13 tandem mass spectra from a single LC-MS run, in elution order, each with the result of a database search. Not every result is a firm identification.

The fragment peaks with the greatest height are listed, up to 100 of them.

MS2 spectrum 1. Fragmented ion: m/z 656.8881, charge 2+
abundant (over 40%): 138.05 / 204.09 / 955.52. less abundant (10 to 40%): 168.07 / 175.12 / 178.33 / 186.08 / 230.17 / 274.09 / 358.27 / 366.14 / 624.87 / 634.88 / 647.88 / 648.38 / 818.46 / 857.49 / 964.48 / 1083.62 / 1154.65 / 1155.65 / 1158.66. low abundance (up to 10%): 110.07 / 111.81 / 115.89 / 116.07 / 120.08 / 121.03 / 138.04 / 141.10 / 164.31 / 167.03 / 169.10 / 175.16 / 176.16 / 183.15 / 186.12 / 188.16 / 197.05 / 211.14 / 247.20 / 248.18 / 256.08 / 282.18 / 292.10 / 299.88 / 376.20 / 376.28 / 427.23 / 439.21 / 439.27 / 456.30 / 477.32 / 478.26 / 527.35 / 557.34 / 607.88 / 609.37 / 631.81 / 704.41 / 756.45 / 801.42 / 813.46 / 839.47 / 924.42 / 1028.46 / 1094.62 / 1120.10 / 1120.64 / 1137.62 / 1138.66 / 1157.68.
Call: (+229.16)-KHNFTPLAR (medium); else K(+229.16)HNFTPLAR (very low)
Same sequence; the site is what is uncertain.
Interpreted peaks (first sequence):
  175.12 y_1
  456.30 y_4
  557.34 y_5
  704.41 y_6
  818.46 y_7
  955.52 y_8
  478.26 y_8++
  358.27 b_1
  609.37 b_3
  756.45 b_4
  857.49 b_5
  1138.66 b_8
  439.27 y_4-NH3
  801.42 y_7-NH3
  477.32 b_2-H2O
  839.47 b_5-H2O
  1120.64 b_8-H2O
  647.88 precursor-H2O++
  648.38 precursor-NH3++
  282.18 int. PLA
  110.07 immonium H
  120.08 immonium F
  230.17 whole tag

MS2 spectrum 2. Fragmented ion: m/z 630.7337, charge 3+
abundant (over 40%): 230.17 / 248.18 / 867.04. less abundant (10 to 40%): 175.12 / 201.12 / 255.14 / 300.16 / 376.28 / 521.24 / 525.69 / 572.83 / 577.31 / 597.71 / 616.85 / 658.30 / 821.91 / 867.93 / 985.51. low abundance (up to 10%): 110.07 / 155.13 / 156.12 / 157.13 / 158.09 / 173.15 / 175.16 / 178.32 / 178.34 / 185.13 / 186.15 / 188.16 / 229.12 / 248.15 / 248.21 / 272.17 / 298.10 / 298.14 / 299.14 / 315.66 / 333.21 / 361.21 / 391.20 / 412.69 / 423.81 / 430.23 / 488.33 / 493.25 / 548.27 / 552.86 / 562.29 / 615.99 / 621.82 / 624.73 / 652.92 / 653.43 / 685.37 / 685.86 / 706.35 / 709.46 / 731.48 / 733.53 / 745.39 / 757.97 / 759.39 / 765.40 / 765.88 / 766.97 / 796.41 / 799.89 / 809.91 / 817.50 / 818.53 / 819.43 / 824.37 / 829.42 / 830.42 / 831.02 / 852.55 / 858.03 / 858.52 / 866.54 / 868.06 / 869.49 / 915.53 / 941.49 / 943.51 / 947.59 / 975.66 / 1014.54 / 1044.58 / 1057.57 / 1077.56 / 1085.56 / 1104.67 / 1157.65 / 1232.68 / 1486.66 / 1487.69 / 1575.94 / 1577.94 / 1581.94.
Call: VSELK(+229.16)EELK(+229.16)K(+229.16) (fairly high)
Modifications: a TMT 6/10/11-plex tag on K5, a TMT 6/10/11-plex tag on K9 and a TMT 6/10/11-plex tag on K10 | Calculated monoisotopic mass: 1889.1806 Da | Share of listed intensity explained: 17% | Order taken from the database: none
Interpreted peaks:
  376.28 y_1
  733.53 y_2
  423.81 y_3++
  975.66 y_4
  488.33 y_4++
  552.86 y_5++
  731.48 y_6++
  525.69 y_7+++
  852.55 y_8++
  597.71 y_9+++
  915.53 b_6
  1044.58 b_7
  1157.65 b_8
  757.97 b_9++
  298.14 b_3-H2O
  624.73 precursor-H2O+++
  230.17 whole tag

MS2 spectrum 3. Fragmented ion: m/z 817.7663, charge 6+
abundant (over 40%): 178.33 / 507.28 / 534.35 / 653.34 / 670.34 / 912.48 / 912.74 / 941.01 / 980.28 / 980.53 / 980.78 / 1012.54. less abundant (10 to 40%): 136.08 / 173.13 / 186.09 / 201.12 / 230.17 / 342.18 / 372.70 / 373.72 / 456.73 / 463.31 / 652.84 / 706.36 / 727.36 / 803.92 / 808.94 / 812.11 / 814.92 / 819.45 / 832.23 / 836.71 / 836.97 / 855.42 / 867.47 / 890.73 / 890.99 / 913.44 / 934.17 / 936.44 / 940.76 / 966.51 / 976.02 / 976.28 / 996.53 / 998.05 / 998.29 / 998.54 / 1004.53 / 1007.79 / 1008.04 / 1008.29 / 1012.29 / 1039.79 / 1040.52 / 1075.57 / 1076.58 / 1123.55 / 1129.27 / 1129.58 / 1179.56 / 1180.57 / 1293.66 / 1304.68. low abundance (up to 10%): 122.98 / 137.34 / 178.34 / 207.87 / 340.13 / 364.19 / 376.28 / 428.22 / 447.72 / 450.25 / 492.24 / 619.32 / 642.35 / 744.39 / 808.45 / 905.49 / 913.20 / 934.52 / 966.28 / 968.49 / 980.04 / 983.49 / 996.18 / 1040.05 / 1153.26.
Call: (+229.16)-GYGYGQGAGTLSTDK(+229.16)GESLGIK(+229.16)HEEAPGHRPTTNPN(+0.98)ASK(+229.16) picked at isotope +1 (fairly high); else (+229.16)-GYGYGQGAGTLSTDK(+229.16)GESLGIK(+229.16)HEEAPGHRPTTN(+0.98)PNASK(+229.16) picked at isotope +1 (very low)
Modifications: a TMT 6/10/11-plex tag on the N-terminus, a TMT 6/10/11-plex tag on K15, a TMT 6/10/11-plex tag on K22, deamidation on N36 and a TMT 6/10/11-plex tag on K39 | Calculated monoisotopic mass: 4899.5563 Da | Share of listed intensity explained: 22% | Order taken from the database: G1-Y2, G7-A8, G9-E17, S18-L19, G20-H23, E24-A26, P27-N34, P35-N36
Interpreted peaks (first sequence):
  376.28 y_1
  463.31 y_2
  534.35 y_3
  373.72 y_5++
  803.92 y_13++
  968.49 y_16++
  867.47 y_20+++
  934.17 y_22+++
  450.25 b_2
  507.28 b_3
  670.34 b_4
  727.36 b_5
  855.42 b_6
  983.49 b_8
  1123.55 b_10-H2O
  642.35 a_4
  186.09 int. GAG
  136.08 immonium Y
  230.17 whole tag

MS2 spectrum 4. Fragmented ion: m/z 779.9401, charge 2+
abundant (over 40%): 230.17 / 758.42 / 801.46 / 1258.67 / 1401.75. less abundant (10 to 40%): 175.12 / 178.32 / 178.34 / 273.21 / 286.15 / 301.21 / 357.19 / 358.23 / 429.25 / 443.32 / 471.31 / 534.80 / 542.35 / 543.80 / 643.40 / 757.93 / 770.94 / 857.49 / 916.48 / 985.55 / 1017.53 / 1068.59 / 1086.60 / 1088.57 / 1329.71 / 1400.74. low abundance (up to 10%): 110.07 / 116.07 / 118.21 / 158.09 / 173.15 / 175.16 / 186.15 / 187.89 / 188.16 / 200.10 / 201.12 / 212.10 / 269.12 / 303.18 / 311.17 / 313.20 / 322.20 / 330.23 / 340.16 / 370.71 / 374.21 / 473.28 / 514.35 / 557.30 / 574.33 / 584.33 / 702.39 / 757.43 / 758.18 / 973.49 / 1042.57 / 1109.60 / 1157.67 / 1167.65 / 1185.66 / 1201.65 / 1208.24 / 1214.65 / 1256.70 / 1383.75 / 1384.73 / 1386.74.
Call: (+229.16)-AGLATDVQTVAQR (high)
Modifications: a TMT 6/10/11-plex tag on the N-terminus | Calculated monoisotopic mass: 1557.8678 Da | Share of listed intensity explained: 73% | Order taken from the database: none
Interpreted peaks:
  175.12 y_1
  303.18 y_2
  374.21 y_3
  473.28 y_4
  574.33 y_5
  702.39 y_6
  801.46 y_7
  916.48 y_8
  1017.53 y_9
  1088.57 y_10
  1201.65 y_11
  1258.67 y_12
  301.21 b_1
  358.23 b_2
  471.31 b_3
  542.35 b_4
  643.40 b_5
  758.42 b_6
  857.49 b_7
  985.55 b_8
  1086.60 b_9
  1185.66 b_10
  1256.70 b_11
  158.09 y_1-NH3
  286.15 y_2-NH3
  357.19 y_3-NH3
  557.30 y_5-NH3
  1068.59 b_9-H2O
  1167.65 b_10-H2O
  273.21 a_1
  330.23 a_2
  443.32 a_3
  514.35 a_4
  1157.67 a_10
  770.94 precursor-H2O++
  200.10 int. AQ
  201.12 int. TV
  230.17 whole tag

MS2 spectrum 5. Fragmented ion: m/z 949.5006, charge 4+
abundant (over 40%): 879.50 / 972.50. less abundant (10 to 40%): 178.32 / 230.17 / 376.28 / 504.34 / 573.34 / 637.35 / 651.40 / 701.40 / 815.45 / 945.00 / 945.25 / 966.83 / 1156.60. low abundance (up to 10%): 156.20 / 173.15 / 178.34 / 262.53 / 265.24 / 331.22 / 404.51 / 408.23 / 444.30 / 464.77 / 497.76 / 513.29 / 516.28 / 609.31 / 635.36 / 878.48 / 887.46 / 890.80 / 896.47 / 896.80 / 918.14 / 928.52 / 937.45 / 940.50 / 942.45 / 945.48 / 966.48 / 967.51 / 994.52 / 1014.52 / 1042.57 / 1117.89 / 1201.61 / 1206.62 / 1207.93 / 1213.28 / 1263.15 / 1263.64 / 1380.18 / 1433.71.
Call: (+229.16)-TIEQNINNLNVSEADRK(+229.16)C(+57.02)EIDPMFQK(+229.16) picked at isotope +1 (high)
Modifications: a TMT 6/10/11-plex tag on the N-terminus, a TMT 6/10/11-plex tag on K17, carbamidomethylation on C18 and a TMT 6/10/11-plex tag on K26 | Calculated monoisotopic mass: 3792.9747 Da | Share of listed intensity explained: 69% | Order taken from the database: N10-D15, R16-E19, P22-M23
Interpreted peaks:
  376.28 y_1
  504.34 y_2
  651.40 y_3
  879.50 y_5
  994.52 y_6
  497.76 y_6++
  637.35 y_11+++
  1263.15 y_17++
  918.14 y_19+++
  1433.71 y_20++
  331.22 b_1
  444.30 b_2
  573.34 b_3
  701.40 b_4
  815.45 b_5
  928.52 b_6
  1042.57 b_7
  1156.60 b_8
  896.47 b_19+++
  972.50 b_21+++
  945.00 precursor-NH3++++
  230.17 whole tag
  945.25 precursor-NH3++++ 13C

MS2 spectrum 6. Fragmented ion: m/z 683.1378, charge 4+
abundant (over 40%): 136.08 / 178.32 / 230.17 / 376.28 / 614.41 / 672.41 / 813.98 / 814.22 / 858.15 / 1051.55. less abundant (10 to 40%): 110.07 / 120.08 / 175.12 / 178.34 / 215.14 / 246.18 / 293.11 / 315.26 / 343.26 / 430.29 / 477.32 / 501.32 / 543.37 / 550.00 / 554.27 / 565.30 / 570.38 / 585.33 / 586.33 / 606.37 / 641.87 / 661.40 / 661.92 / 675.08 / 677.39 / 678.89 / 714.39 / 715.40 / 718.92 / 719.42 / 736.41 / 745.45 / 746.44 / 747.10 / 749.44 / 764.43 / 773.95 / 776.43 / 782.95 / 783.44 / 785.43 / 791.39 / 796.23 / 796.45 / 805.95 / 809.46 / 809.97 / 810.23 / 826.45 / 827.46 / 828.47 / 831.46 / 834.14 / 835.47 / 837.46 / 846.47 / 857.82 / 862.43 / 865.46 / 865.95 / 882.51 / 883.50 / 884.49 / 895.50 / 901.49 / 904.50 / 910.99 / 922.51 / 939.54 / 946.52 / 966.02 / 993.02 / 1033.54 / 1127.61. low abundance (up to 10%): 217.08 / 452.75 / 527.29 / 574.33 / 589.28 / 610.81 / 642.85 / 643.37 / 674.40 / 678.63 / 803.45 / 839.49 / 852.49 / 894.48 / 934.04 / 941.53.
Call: (+229.16)-ISLEYSELQDK(+229.16)VTSAETK(+229.16) picked at isotope +1 (high)
Modifications: a TMT 6/10/11-plex tag on the N-terminus, a TMT 6/10/11-plex tag on K11 and a TMT 6/10/11-plex tag on K18 | Calculated monoisotopic mass: 2727.5151 Da | Share of listed intensity explained: 35% | Order taken from the database: K11-T13, S14-A15
Interpreted peaks:
  376.28 y_1
  477.32 y_2
  606.37 y_3
  764.43 y_5
  661.40 y_8++
  718.92 y_9++
  782.95 y_10++
  839.49 y_11++
  343.26 b_1
  430.29 b_2
  543.37 b_3
  672.41 b_4
  835.47 b_5
  922.51 b_6
  1051.55 b_7
  773.95 y_10-H2O++
  895.50 y_12-NH3++
  904.50 b_6-H2O
  1033.54 b_7-H2O
  315.26 a_1
  678.63 precursor-NH3++++
  136.08 immonium Y
  230.17 whole tag
  719.42 y_9++ 13C

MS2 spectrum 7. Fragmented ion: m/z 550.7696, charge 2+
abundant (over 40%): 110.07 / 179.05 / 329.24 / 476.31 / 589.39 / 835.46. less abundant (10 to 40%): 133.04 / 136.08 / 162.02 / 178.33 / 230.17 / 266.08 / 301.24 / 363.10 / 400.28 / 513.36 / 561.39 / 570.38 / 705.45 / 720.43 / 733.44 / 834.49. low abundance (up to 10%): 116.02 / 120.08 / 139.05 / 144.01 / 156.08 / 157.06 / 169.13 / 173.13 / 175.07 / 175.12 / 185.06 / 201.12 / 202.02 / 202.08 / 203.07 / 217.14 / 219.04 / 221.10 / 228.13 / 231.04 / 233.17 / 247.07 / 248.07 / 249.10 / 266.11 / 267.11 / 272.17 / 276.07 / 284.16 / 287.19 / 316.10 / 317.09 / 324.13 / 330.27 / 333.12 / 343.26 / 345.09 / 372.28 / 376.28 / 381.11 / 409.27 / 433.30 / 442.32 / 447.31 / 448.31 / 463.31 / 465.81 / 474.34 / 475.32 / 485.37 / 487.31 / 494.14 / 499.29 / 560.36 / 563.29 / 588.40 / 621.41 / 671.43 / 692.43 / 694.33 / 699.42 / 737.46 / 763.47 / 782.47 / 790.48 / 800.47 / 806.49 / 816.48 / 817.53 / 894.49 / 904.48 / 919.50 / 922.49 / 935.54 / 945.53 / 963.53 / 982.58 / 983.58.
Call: (+229.16)-VFIMDSC(+57.02) (high)
Modifications: a TMT 6/10/11-plex tag on the N-terminus and carbamidomethylation on C7 | Calculated monoisotopic mass: 1099.5245 Da | Share of listed intensity explained: 61% | Order taken from the database: none
Interpreted peaks:
  179.05 y_1
  266.08 y_2
  381.11 y_3
  329.24 b_1
  476.31 b_2
  589.39 b_3
  720.43 b_4
  835.46 b_5
  922.49 b_6
  248.07 y_2-H2O
  363.10 y_3-H2O
  494.14 y_4-H2O
  904.48 b_6-H2O
  301.24 a_1
  448.31 a_2
  561.39 a_3
  692.43 a_4
  894.49 a_6
  175.07 int. DS-CO
  185.06 int. DS-H2O
  203.07 int. DS
  247.07 int. MD
  120.08 immonium F
  133.04 immonium C(cam)
  230.17 whole tag

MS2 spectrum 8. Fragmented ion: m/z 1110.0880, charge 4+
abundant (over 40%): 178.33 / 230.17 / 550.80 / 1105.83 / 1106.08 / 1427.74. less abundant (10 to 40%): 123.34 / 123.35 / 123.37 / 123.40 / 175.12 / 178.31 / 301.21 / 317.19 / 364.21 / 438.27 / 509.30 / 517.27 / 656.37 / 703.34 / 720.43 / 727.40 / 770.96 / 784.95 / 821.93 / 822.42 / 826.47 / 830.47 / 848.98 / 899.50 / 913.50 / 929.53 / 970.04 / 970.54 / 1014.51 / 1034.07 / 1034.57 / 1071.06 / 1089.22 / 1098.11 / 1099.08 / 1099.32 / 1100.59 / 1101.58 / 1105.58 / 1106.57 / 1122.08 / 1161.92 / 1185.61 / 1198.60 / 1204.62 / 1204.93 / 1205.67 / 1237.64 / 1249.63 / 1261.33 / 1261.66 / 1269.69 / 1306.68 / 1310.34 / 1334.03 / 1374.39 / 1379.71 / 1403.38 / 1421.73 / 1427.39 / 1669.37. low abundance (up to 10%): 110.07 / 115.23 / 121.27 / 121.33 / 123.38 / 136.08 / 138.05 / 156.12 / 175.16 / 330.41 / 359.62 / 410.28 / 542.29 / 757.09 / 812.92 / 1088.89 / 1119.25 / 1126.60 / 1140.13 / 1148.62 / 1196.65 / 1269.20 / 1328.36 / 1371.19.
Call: (+229.16)-AHAFAVQQK(+229.16)EQELQQTLQQEQSVLDQLRGEAEAAR picked at isotope +1 (high)
Modifications: a TMT 6/10/11-plex tag on the N-terminus and a TMT 6/10/11-plex tag on K9 | Calculated monoisotopic mass: 4435.3250 Da | Share of listed intensity explained: 60% | Order taken from the database: Q7-K9, Q19-E20, Q21-S22, V23-D25, Q26-R28, G29-E30, A31-E32
Interpreted peaks:
  175.12 y_1
  317.19 y_3
  517.27 y_5
  703.34 y_7
  1100.59 y_10
  550.80 y_10++
  1427.74 y_13
  821.93 y_15++
  1014.51 y_18++
  1071.06 y_19++
  1185.61 y_21++
  1249.63 y_22++
  301.21 b_1
  438.27 b_2
  509.30 b_3
  656.37 b_4
  727.40 b_5
  364.21 b_5++
  826.47 b_6
  720.43 b_9++
  784.95 b_10++
  848.98 b_11++
  913.50 b_12++
  970.04 b_13++
  1034.07 b_14++
  1098.11 b_15++
  1148.62 b_16++
  1269.20 b_18++
  542.29 y_10-NH3++
  812.92 y_15-H2O++
  1669.37 y_27-NH3++
  1140.13 b_16-NH3++
  1196.65 b_17-NH3++
  410.28 a_2
  1105.58 precursor-NH3++++
  110.07 immonium H
  230.17 whole tag
  822.42 y_15++ 13C
  970.54 b_13++ 13C
  1034.57 b_14++ 13C
  1105.83 precursor-NH3++++ 13C
  1106.08 precursor-NH3++++ 13C2

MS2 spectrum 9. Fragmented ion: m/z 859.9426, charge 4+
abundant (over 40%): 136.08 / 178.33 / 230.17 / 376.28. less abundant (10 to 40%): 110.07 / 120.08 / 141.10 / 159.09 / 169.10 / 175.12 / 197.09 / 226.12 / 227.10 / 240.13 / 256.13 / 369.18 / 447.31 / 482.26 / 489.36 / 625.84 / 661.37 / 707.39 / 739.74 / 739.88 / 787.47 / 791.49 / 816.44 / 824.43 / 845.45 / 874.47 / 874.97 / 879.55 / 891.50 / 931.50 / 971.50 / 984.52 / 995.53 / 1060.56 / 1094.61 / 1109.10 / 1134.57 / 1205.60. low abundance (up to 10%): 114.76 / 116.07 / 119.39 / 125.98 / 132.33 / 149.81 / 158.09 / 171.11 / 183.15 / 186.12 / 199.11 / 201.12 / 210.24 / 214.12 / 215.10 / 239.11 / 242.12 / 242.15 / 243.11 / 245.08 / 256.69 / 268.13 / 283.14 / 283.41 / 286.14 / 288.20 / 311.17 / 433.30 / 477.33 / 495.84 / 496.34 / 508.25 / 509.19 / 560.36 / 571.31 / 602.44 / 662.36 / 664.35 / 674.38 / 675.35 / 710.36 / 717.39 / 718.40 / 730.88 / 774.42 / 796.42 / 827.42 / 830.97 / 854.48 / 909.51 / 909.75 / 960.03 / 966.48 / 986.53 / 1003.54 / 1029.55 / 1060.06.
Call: EGIHAQQK(+229.16)EPMIGVNQELAYFYPELFR (high)
Modifications: a TMT 6/10/11-plex tag on K8 | Calculated monoisotopic mass: 3435.7488 Da | Share of listed intensity explained: 37% | Order taken from the database: E1-A5, Q6-E9, G13-V14, P23-F26
Interpreted peaks:
  175.12 y_1
  661.37 y_5
  824.43 y_6
  971.50 y_7
  1134.57 y_8
  1205.60 y_9
  508.25 b_5
  625.84 b_9++
  674.38 b_10++
  739.88 b_11++
  796.42 b_12++
  874.47 b_14++
  931.50 b_15++
  995.53 b_16++
  1060.06 b_17++
  158.09 y_1-NH3
  730.88 b_11-H2O++
  816.44 b_13-NH3++
  986.53 b_16-H2O++
  110.07 immonium H
  120.08 immonium F
  136.08 immonium Y
  230.17 whole tag
  874.97 b_14++ 13C

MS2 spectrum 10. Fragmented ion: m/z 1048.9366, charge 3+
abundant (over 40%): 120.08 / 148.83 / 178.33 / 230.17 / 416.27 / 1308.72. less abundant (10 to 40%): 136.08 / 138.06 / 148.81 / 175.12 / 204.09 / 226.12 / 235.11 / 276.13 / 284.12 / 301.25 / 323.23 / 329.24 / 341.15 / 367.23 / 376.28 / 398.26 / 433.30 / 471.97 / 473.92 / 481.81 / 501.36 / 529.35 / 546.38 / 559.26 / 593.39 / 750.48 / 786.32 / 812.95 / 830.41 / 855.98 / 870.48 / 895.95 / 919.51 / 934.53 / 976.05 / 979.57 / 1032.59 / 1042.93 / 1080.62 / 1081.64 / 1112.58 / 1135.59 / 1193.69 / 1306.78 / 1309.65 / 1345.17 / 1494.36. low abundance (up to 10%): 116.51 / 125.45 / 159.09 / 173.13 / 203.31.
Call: (+229.16)-VSIPEYYEGK(+229.16)NVLLTGATGFLGK(+229.16) picked at isotope +1 (high)
Modifications: a TMT 6/10/11-plex tag on the N-terminus, a TMT 6/10/11-plex tag on K10 and a TMT 6/10/11-plex tag on K23 | Calculated monoisotopic mass: 3142.7887 Da | Share of listed intensity explained: 52% | Order taken from the database: P4-K10, N11-V12, G16-T18, G19-F20
Interpreted peaks:
  376.28 y_1
  433.30 y_2
  546.38 y_3
  750.48 y_5
  979.57 y_8
  1080.62 y_9
  1193.69 y_10
  1306.78 y_11
  329.24 b_1
  416.27 b_2
  529.35 b_3
  812.95 b_10++
  919.51 b_12++
  976.05 b_13++
  1032.59 b_14++
  367.23 y_5-NH3++
  398.26 b_2-H2O
  301.25 a_1
  501.36 a_3
  1042.93 precursor-NH3+++
  120.08 immonium F
  136.08 immonium Y
  230.17 whole tag

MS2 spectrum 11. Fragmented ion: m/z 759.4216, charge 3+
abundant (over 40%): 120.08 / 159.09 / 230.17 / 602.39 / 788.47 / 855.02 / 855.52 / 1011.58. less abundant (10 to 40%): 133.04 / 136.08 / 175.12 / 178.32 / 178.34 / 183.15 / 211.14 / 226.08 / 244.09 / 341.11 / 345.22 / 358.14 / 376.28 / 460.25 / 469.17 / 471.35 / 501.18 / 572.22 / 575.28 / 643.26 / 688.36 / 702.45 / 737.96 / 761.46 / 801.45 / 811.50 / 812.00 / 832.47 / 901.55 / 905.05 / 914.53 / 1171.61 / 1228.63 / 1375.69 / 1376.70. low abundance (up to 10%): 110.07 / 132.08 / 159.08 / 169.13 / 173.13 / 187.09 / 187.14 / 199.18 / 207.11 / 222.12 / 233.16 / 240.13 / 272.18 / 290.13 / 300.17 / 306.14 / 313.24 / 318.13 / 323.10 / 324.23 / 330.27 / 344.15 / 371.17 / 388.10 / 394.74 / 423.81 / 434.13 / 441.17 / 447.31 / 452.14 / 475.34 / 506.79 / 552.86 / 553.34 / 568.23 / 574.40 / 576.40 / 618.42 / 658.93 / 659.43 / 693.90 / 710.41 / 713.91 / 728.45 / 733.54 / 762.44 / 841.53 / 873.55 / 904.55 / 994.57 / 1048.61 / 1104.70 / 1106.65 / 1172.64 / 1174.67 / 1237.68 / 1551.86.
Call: K(+229.16)LMWLFGC(+57.02)PLLLDDVAR (high)
Modifications: a TMT 6/10/11-plex tag on K1 and carbamidomethylation on C8 | Calculated monoisotopic mass: 2275.2424 Da | Share of listed intensity explained: 51% | Order taken from the database: K1-L2, V15-A16
Interpreted peaks:
  175.12 y_1
  345.22 y_3
  460.25 y_4
  575.28 y_5
  688.36 y_6
  801.45 y_7
  914.53 y_8
  1011.58 y_9
  1171.61 y_10
  1228.63 y_11
  1375.69 y_12
  471.35 b_2
  602.39 b_3
  788.47 b_4
  394.74 b_4++
  901.55 b_5
  1048.61 b_6
  994.57 y_9-NH3
  330.27 a_1
  574.40 a_3
  873.55 a_5
  183.15 int. PL-CO
  211.14 int. PL
  272.18 int. WL-CO
  290.13 int. MW-CO
  300.17 int. WL
  318.13 int. MW
  324.23 int. PLL
  371.17 int. C(+57.02)PL
  120.08 immonium F
  133.04 immonium C(cam)
  159.09 immonium W
  230.17 whole tag
  1376.70 y_12 13C

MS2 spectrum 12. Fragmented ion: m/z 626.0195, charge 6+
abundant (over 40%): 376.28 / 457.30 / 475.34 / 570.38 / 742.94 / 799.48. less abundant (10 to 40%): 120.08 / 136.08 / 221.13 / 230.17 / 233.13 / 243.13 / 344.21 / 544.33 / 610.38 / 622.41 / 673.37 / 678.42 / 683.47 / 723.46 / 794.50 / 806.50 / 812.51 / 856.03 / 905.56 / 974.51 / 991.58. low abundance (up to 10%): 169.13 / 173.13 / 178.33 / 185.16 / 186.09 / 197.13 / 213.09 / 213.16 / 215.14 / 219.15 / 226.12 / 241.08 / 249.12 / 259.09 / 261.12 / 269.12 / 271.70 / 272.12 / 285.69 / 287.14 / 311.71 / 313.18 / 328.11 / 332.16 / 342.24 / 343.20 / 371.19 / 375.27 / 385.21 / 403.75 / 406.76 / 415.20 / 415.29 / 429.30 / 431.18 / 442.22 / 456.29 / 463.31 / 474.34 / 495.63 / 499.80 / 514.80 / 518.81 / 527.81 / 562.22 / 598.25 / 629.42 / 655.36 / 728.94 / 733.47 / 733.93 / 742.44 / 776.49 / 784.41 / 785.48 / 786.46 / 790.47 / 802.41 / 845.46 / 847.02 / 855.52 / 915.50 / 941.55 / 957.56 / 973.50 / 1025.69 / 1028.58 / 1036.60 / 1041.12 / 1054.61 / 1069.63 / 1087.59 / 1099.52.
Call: (+229.16)-NIILEEGK(+229.16)EILVGDVGQTVDDPYATFVK(+229.16) picked at isotope +1 (high)
Modifications: a TMT 6/10/11-plex tag on the N-terminus, a TMT 6/10/11-plex tag on K8 and a TMT 6/10/11-plex tag on K28 | Calculated monoisotopic mass: 3749.0747 Da | Share of listed intensity explained: 81% | Order taken from the database: G7-K8, G13-D14, Q17-D21
Interpreted peaks:
  376.28 y_1
  475.34 y_2
  622.41 y_3
  311.71 y_3++
  723.46 y_4
  794.50 y_5
  957.56 y_6
  1054.61 y_7
  527.81 y_7++
  344.21 b_1
  457.30 b_2
  570.38 b_3
  683.47 b_4
  812.51 b_5
  941.55 b_6
  678.42 b_8++
  742.94 b_9++
  799.48 b_10++
  856.03 b_11++
  905.56 b_12++
  991.58 b_14++
  1041.12 b_15++
  1069.63 b_16++
  776.49 y_5-H2O
  1036.60 y_7-H2O
  518.81 y_7-H2O++
  733.93 b_9-H2O++
  790.47 b_10-H2O++
  847.02 b_11-H2O++
  429.30 a_2
  185.16 int. LV-CO
  186.09 int. GQ
  213.09 int. DP
  213.16 int. LV
  215.14 int. LE-CO
  221.13 int. TF-CO
  233.13 int. PY-CO
  241.08 int. EE-H2O
  243.13 int. LE
  249.12 int. TF
  259.09 int. EE
  261.12 int. PY
  269.12 int. GQT-H2O
  272.12 int. VGD
  287.14 int. GQT
  328.11 int. DDP
  332.16 int. PYA
  371.19 int. VGDV
  385.21 int. LVGD
  415.29 int. GK(+229.16)
  431.18 int. TVDD
  544.33 int. EGK(+229.16)
  673.37 int. EEGK(+229.16)
  120.08 immonium F
  136.08 immonium Y
  230.17 whole tag

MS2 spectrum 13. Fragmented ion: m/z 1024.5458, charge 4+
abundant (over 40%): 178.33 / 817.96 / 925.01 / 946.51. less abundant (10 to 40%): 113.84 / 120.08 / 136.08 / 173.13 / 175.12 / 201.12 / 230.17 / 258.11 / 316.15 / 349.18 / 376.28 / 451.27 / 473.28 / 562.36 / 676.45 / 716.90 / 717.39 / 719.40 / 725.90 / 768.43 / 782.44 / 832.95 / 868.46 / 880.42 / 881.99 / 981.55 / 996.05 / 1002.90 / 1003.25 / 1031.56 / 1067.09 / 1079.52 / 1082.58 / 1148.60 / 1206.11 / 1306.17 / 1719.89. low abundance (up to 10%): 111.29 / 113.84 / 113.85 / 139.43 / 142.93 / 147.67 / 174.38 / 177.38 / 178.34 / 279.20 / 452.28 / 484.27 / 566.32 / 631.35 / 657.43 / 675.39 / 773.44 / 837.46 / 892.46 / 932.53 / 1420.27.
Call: (+229.16)-TGK(+229.16)QEEAFTLAQEVAALEPTDDNSLQALTILYR picked at isotope +1 (fairly high)
Modifications: a TMT 6/10/11-plex tag on the N-terminus and a TMT 6/10/11-plex tag on K3 | Calculated monoisotopic mass: 4093.1625 Da | Share of listed intensity explained: 39% | Order taken from the database: T1-E6, A7-F8, L17-E18, P19-I30, L31-Y32
Interpreted peaks:
  175.12 y_1
  451.27 y_3
  1719.89 y_15
  566.32 b_6++
  675.39 b_8++
  725.90 b_9++
  782.44 b_10++
  817.96 b_11++
  881.99 b_12++
  946.51 b_13++
  996.05 b_14++
  1031.56 b_15++
  1067.09 b_16++
  716.90 b_9-H2O++
  717.39 b_9-NH3++
  773.44 b_10-H2O++
  120.08 immonium F
  136.08 immonium Y
  230.17 whole tag

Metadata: The biological material was derived from Homo sapiens. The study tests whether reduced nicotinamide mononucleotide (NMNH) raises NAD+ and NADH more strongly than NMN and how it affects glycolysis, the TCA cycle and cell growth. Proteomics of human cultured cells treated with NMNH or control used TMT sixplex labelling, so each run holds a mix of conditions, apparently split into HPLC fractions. Recorded for this sample: material: cultured cells. Digestion was done with trypsin. Instrument used: Orbitrap Fusion Lumos. Fragmentation used: HCD.